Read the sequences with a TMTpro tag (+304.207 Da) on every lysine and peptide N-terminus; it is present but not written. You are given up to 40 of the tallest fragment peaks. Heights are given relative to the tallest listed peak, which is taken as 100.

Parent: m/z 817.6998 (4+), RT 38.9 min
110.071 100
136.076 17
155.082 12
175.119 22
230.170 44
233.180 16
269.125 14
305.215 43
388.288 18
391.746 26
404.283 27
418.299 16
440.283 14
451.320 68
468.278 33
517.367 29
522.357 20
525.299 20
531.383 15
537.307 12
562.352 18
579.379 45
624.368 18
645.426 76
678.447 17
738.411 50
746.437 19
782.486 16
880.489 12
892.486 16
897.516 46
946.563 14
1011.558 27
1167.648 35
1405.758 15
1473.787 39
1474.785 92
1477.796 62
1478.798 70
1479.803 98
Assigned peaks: imm H (110.071) | imm Y (136.076) | internal PGN (269.125) | intact tag (305.215) | b4++ (391.746) | b1 (404.283) | y1 (451.320) | b2 (517.367) | b6++ (537.307) | y2-NH3 (562.352) | y2 (579.379) | b3 (645.426) | y3 (678.447) | b4 (782.486) | y6 (946.563)
Putative peptide: VLQHYQESDKGEELGPGNVQK
Confidence: 90%
Not ruled out: none close
Mods: only the fixed ones; Formula: C125[13C]21H234N32[15N]6O45; Error: -0.5 ppm; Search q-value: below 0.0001; Protein's organism: Homo sapiens; Neutral mass: 3266.770 Da; Residues the ladder does not order: Y5-Q6, E7-G15, P16-N18

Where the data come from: This one is from Homo sapiens. Conditions of this sample: strain: LNCaP; material: nuclear lysate. Protein digestion was performed with trypsin. The spectra come from Orbitrap Exploris 480, and fragmentation was by HCD.